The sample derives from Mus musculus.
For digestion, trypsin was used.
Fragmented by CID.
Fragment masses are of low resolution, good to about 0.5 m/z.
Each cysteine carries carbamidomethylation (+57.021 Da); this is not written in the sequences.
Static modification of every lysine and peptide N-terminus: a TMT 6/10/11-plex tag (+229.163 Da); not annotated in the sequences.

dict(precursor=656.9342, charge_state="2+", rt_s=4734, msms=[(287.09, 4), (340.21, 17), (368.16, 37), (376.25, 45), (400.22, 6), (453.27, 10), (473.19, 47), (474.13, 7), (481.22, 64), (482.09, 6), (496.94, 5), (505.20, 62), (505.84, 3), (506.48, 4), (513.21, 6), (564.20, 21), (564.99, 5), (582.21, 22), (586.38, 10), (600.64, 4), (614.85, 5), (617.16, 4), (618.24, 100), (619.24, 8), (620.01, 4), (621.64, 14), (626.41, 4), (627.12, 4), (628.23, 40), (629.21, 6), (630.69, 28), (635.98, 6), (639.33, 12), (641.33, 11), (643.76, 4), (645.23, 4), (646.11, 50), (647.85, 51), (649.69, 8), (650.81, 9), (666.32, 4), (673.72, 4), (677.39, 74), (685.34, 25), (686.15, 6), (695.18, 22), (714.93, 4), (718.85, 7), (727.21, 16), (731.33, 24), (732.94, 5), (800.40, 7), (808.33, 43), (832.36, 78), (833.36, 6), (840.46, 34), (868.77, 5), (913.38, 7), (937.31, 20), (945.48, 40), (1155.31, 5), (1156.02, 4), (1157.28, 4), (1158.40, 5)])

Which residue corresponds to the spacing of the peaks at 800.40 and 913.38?
gap=112.98; residue=leucine or isoleucine (L/I); residue mass=113.08

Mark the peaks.
647.85 p-H2O(2+), 473.19 y2, 376.25 y1, 628.23 b4, 840.46 b6, 685.34 y4, 727.21 b5, 586.38 y3, 913.38 y6, 474.13 y2 iso1, 800.40 y5, 400.22 b2, 629.21 b4 iso1, 686.15 y4 iso1, 513.21 b3, 287.09 b1

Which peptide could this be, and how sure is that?
#1 GLLDVLPK 0.99

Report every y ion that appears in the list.
y1, y2, y3, y4, y5 and y6.

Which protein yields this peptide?
E3 ubiquitin-protein ligase UBR5 (Ubr5, Q80TP3), residues 2650 to 2657.

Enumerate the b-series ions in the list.
b1, b2, b3, b4, b5 and b6.

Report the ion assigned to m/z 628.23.
mz=628.23; ion=b4; description=the first 4 residues (GLLD), charge 1+